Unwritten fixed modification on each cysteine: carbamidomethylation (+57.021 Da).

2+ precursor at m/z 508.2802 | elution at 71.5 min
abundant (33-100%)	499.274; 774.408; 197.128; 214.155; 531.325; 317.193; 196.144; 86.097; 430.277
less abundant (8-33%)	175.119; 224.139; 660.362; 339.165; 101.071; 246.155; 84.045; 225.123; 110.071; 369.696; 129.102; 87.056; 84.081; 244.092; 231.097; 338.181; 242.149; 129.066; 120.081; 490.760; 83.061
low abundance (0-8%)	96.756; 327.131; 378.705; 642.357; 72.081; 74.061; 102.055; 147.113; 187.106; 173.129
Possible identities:
1. QLNETLAAR, 99%
Formula: C42H74N14O15; Calculated monoisotopic mass: 1014.5458 Da; Explained intensity: 73%; Bonds covered: 7 of 8; From protein: Tropomyosin (TRIADDRAFT_60383, B3S827); Neutral mass: 1014.546 Da; Order taken from the database: Q1-L2
Annotation: 74.061: imm. T, 84.045: imm. E-H2O, 86.097: imm. L/I, 87.056: imm. N, 101.071: a1, 102.055: imm. E, 175.119: y1, 214.155: a2, 224.139: b2-H2O, 225.123: b2-NH3, 231.097: int. ET, 242.149: b2, 244.092: int. NE, 246.155: y2, 317.193: y3, 338.181: b3-H2O, 339.165: b3-NH3, 378.705: y7-H2O^2, 430.277: y4, 499.274: prec-H2O^2, 531.325: y5, 642.357: y6-H2O, 660.362: y6, 774.408: y7

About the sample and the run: The sample originates from Trichoplax sp. H2. Conditions of this sample: material: whole animals. Enzymatic digestion was performed using trypsin. These are HCD spectra acquired on Q Exactive.